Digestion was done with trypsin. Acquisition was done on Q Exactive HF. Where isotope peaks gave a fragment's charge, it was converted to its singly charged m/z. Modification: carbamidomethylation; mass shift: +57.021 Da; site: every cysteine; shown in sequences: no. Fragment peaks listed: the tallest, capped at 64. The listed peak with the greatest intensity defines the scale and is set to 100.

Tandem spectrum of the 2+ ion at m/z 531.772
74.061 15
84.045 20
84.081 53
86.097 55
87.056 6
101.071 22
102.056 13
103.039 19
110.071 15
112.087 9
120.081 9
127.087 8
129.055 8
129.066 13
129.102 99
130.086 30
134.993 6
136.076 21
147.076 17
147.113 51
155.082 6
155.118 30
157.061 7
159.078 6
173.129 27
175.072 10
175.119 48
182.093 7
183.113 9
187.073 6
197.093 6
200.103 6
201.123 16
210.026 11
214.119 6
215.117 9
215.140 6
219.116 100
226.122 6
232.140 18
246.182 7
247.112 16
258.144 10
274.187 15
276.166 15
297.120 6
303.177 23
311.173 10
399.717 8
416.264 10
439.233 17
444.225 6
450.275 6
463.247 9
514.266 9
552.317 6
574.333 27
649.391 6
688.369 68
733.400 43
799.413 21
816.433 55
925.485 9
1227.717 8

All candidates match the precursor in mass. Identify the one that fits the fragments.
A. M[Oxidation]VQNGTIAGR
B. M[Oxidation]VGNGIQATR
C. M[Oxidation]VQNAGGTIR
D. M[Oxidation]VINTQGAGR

Selected: A, M[Oxidation]VQNGTIAGR. Match counts for b and y ions: 8 for A, 4 for B, 5 for C and 5 for D.

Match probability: 99%
Assignments: y1 +R at 175.12; y2 +G at 232.14; y3 +A at 303.18; y4 +I at 416.26; y6 +GT at 574.33; y7 +N at 688.37; y8 +Q at 816.43; b2 +M[Oxidation]V at 247.11; y2-17 at 215.12; y8-17 at 799.41; y8-18(2+) at 399.72; b2-64 at 183.11; b3-64 at 311.17; a2 at 219.12; imm. T at 74.06; imm. Q-17 at 84.05; imm. L/I at 86.10; imm. N at 87.06; imm. Q at 101.07; imm. R-17 at 112.09